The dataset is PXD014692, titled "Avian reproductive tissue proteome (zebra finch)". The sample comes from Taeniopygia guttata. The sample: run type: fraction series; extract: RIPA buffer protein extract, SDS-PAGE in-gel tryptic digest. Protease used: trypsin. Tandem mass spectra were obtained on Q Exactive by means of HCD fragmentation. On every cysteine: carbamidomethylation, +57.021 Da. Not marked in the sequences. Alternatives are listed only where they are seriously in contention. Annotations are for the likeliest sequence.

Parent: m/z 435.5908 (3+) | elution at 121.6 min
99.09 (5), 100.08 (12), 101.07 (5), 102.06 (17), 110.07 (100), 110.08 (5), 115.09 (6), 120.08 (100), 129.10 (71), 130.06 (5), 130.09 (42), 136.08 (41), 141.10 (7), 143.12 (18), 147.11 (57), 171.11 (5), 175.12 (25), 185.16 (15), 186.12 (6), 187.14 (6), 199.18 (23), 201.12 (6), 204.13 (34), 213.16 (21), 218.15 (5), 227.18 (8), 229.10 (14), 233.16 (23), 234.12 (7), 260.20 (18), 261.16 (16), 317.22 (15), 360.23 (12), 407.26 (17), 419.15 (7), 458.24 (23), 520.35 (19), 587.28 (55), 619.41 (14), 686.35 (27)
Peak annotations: y1 (147.11); y2 (260.20); y3 (407.26); y3++ (204.13); y4 (520.35); b4 (458.24); b5 (587.28); b6 (686.35); y1-H2O (129.10); y1-NH3 (130.09); int. VI-CO (185.16); int. VI (213.16); int. IF-CO (233.16); int. IF (261.16); int. VIF (360.23); imm E (102.06); imm F (120.08)
Proposed sequence: SRVDEVVIFLK (confidence 99%)
Elemental formula: C60H101N15O17
Explained intensity: 62%
Bond coverage: 7 of 10
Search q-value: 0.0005
Protein match: FUN14 domain-containing protein 2 (FUNDC2, A0A674HQH3)
Residues: 247-257
Observed mass: 1303.751 Da